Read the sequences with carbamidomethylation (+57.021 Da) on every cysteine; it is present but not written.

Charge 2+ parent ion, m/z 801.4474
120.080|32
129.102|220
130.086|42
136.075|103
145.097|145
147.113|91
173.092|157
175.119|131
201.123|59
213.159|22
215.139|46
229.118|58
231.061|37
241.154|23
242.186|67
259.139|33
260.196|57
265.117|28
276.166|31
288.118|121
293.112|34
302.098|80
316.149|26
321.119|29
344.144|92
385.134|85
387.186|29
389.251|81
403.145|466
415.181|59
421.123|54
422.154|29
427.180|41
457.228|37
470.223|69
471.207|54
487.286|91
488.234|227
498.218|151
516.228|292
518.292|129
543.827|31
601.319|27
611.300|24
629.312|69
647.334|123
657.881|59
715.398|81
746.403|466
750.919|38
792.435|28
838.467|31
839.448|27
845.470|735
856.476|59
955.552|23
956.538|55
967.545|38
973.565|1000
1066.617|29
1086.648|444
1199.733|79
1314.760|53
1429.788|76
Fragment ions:
145.097 a2
173.092 b2
175.119 y1
201.123 DL-CO internal
215.139 LT internal
229.118 DL internal
231.061 DD internal
242.186 IK internal
259.139 y2-NH3
276.166 y2
288.118 b3
302.098 ADD internal
344.144 DDL internal
385.134 b4-H2O
389.251 y3
403.145 b4
415.181 ADDL internal
457.228 DDLI internal
487.286 y8²⁺
488.234 a5
498.218 b5-H2O
516.228 b5
518.292 y4
543.827 y9²⁺
601.319 a6
611.300 b6-H2O
629.312 b6
647.334 y5
657.881 y11²⁺
715.398 y12²⁺
746.403 y6
750.919 y13²⁺
792.435 precursor-H2O²⁺
838.467 b8-H2O
839.448 b8-NH3
845.470 y7
856.476 b8
955.552 b9
956.538 y8-NH3
973.565 y8
1086.648 y9
1199.733 y10
1314.760 y11
1429.788 y12
Suggested sequence: TADDLIKVVEELTR
Probability correct: 99%
Monoisotopic mass: 1600.8672 Da | Bond coverage: 13 of 13 | Organism: Homo sapiens | Order not fixed by the main ion series: none

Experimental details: Organism of origin: Homo sapiens. Recorded for this sample: clinical group: histologically normal; time: fetal; material: testis; extract: basic reversed-phase peptide fractionation; method: basic reversed-phase fractionation, LTQ Orbitrap Elite; fraction: 26. Fragmentation by HCD.